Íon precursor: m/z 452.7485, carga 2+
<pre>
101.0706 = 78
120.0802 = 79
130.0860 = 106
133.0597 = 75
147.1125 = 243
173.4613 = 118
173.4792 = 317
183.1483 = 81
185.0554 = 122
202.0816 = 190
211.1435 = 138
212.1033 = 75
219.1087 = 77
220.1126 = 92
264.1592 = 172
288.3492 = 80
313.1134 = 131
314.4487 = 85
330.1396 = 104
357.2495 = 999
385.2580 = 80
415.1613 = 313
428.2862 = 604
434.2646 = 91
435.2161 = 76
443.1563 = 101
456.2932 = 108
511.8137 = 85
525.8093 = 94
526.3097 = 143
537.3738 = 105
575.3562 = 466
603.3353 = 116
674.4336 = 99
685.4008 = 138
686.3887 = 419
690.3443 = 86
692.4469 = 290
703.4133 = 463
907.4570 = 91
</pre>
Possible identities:
1. SNQFAPIK	high
PTMs: none | Chemical formula: C41H65N11O12 | Calculated mass: 903.4814 Da | Precursor error: +1.1 ppm | Protein's organism: Schizosaccharomyces japonicus | Neutral mass: 903.482 Da
Peak assignments: 147.1125 (y1), 357.2495 (y3), 428.2862 (y4), 575.3562 (y5), 703.4133 (y6), 202.0816 (b2), 330.1396 (b3), 130.0860 (y1-17), 686.3887 (y6-17), 185.0554 (b2-17), 313.1134 (b3-17), 183.1483 (PI-28 internal), 211.1435 (PI internal), 101.0706 (imm. Q), 120.0802 (imm. F)

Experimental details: Species of origin: Schizosaccharomyces japonicus. Experimental condition: material: vegetative cells; genotype: Pab2-TurboID fusion; treatment: bait: Pab2-TurboID proximity labeling; extract: streptavidin enrichment of biotinylated proteins. The protein sample was treated with trypsin for digestion. Which instrument and fragmentation? Orbitrap Fusion and HCD.